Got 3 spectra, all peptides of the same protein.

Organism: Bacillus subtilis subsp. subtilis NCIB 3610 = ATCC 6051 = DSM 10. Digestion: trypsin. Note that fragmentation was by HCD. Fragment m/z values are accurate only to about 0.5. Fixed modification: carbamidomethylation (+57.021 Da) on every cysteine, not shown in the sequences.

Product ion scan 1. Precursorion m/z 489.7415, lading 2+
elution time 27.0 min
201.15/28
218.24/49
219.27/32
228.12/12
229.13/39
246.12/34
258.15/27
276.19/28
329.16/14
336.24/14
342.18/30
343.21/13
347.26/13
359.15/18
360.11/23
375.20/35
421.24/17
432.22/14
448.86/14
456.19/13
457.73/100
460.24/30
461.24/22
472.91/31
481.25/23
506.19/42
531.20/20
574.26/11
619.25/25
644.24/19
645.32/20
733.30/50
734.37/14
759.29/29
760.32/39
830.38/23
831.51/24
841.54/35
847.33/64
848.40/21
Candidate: MNNLMVEK
Confidence: high, 99%
Ions assigned:
201.15/28 (?)
218.24/49 (?)
219.27/32 (?)
228.12/12 (?)
229.13/39 (?)
246.12/34 (b(2))
258.15/27 (?)
276.19/28 (y(2))
329.16/14 (?)
336.24/14 (?)
342.18/30 (?)
343.21/13 (?)
347.26/13 (?)
359.15/18 (?)
360.11/23 (b(3))
375.20/35 (y(3))
421.24/17 (?)
432.22/14 (?)
448.86/14 (?)
456.19/13 (b(4)-NH3)
457.73/100 (?)
460.24/30 (?)
461.24/22 (?)
472.91/31 (?)
481.25/23 (?)
506.19/42 (y(4))
531.20/20 (?)
574.26/11 (?)
619.25/25 (y(5))
644.24/19 (?)
645.32/20 (?)
733.30/50 (y(6))
734.37/14 (y(6) isotope)
759.29/29 (?)
760.32/39 (?)
830.38/23 (y(7)-NH3)
831.51/24 (?)
841.54/35 (?)
847.33/64 (y(7))
848.40/21 (y(7) isotope)

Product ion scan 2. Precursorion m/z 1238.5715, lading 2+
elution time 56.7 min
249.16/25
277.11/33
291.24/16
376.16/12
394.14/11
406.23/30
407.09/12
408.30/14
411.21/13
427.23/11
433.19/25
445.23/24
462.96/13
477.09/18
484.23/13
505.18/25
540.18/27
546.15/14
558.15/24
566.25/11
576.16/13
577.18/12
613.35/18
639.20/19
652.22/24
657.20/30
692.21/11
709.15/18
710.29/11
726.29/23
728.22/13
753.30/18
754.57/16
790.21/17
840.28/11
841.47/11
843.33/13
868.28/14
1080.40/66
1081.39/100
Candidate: LYMSVDMEGISGLPDDTFVDSGK
Confidence: high, 99%
Ions assigned:
249.16/25 (a(2))
277.11/33 (b(2))
291.24/16 (y(3))
376.16/12 (?)
394.14/11 (?)
406.23/30 (y(4))
407.09/12 (?)
408.30/14 (?)
411.21/13 (?)
427.23/11 (?)
433.19/25 (?)
445.23/24 (?)
462.96/13 (?)
477.09/18 (b(4)-H2O)
484.23/13 (?)
505.18/25 (y(5))
540.18/27 (?)
546.15/14 (?)
558.15/24 (?)
566.25/11 (a(5))
576.16/13 (b(5)-H2O)
577.18/12 (?)
613.35/18 (?)
639.20/19 (?)
652.22/24 (y(6))
657.20/30 (?)
692.21/11 (?)
709.15/18 (b(6))
710.29/11 (b(6) isotope)
726.29/23 (?)
728.22/13 (?)
753.30/18 (y(7))
754.57/16 (y(15) 2+)
790.21/17 (?)
840.28/11 (b(7))
841.47/11 (?)
843.33/13 (?)
868.28/14 (y(8))
1080.40/66 (y(10))
1081.39/100 (?)

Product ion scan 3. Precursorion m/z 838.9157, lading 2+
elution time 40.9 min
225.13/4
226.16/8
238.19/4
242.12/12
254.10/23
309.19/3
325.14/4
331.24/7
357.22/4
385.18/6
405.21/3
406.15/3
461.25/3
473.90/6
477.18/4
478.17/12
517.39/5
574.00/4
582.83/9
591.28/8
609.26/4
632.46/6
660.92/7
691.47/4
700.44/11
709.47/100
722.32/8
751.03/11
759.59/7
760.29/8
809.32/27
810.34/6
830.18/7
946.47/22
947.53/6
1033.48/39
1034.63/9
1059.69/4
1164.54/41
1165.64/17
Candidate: ASTPGVMSHSMIFGVR
Confidence: high, 99%
Ions assigned:
225.13/4 (?)
226.16/8 (?)
238.19/4 (?)
242.12/12 (b(3)-H2O)
254.10/23 (?)
309.19/3 (?)
325.14/4 (?)
331.24/7 (y(3))
357.22/4 (b(4))
385.18/6 (?)
405.21/3 (?)
406.15/3 (?)
461.25/3 (y(4)-NH3)
473.90/6 (y(8) 2+)
477.18/4 (?)
478.17/12 (y(4))
517.39/5 (y(9) 2+)
574.00/4 (?)
582.83/9 (y(10) 2+)
591.28/8 (y(5))
609.26/4 (?)
632.46/6 (y(11) 2+)
660.92/7 (y(12) 2+)
691.47/4 (?)
700.44/11 (y(13)-H2O 2+)
709.47/100 (y(13) 2+)
722.32/8 (y(6))
751.03/11 (y(14)-H2O 2+)
759.59/7 (?)
760.29/8 (?)
809.32/27 (y(7))
810.34/6 (y(7) isotope)
830.18/7 (?)
946.47/22 (y(8))
947.53/6 (y(8) isotope)
1033.48/39 (y(9))
1034.63/9 (y(9) isotope)
1059.69/4 (?)
1164.54/41 (y(10))
1165.64/17 (y(10) isotope)

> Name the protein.
D-aminopeptidase (dppA, P26902).

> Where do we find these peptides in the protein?
LYMSVDMEGISGLPDDTFVDSGK (3-25), MNNLMVEK (63-70), ASTPGVMSHSMIFGVR (107-122).

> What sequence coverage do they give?
47 of 274 residues, which is 17%.